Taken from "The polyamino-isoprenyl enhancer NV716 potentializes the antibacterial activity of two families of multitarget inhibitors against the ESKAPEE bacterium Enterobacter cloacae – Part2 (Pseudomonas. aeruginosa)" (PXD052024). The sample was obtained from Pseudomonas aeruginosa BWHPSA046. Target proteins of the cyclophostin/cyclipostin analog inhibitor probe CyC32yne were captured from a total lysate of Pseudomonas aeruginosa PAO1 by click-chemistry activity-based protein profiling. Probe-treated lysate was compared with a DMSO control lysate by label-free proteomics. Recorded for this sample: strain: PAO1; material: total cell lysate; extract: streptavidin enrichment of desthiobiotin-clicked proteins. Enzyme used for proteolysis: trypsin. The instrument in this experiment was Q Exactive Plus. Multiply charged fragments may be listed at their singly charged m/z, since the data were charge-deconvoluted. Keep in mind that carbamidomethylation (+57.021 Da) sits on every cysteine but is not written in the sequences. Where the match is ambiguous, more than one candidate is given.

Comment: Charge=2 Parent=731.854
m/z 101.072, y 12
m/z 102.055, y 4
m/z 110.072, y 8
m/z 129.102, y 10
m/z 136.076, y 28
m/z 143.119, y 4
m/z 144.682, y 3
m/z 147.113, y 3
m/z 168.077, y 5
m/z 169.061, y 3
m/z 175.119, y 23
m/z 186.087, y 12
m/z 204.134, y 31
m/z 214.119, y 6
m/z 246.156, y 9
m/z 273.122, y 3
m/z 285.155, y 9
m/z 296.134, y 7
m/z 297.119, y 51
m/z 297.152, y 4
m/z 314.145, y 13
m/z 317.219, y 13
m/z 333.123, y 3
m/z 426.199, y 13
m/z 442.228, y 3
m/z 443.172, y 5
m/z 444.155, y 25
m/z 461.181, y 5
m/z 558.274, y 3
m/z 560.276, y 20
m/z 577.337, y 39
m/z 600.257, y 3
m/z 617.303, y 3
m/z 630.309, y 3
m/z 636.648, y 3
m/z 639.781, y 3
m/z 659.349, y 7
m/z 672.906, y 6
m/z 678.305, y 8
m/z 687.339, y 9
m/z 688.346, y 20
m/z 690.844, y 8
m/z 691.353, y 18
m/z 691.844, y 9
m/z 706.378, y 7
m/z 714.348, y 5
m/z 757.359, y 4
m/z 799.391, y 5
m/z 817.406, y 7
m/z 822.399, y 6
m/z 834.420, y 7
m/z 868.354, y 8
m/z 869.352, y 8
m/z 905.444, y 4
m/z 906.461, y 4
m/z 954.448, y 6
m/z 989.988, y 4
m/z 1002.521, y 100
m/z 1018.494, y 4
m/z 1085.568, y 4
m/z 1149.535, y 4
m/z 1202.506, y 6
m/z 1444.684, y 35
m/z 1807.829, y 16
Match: QGQM[Oxidation]PAQEPYLGK (confidence 99%)
Modifications: oxidation on M4
Theoretical neutral mass: 1461.6922 Da
Cleavages seen: 8 of 12
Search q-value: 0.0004
Protein: Cbb3-type cytochrome c oxidase subunit (ccoP2, Q9I3G2)
Position in protein: 276-288
Organism: Pseudomonas aeruginosa
Neutral mass: 1461.693 Da
Order not fixed by the main ion series: Q1-G2, P5-Q7, P9-Y10
Peak identities:
147.113 → y1
204.134 → y2
317.219 → y3
577.337 → y5
706.378 → y6
1002.521 → y9
186.087 → b2
314.145 → b3
461.181 → b4
129.102 → y1-H2O
817.406 → y7-NH3
1085.568 → y10-CH4SO
630.309 → y11-H2O^2
168.077 → b2-H2O
169.061 → b2-NH3
296.134 → b3-H2O
297.119 → b3-NH3
443.172 → b4-H2O
444.155 → b4-NH3
868.354 → b8-H2O
869.352 → b8-NH3
101.072 → a1
333.123 → internal GQM[Oxidation]
426.199 → internal PAQE
102.055 → imm(E)
136.076 → imm(Y)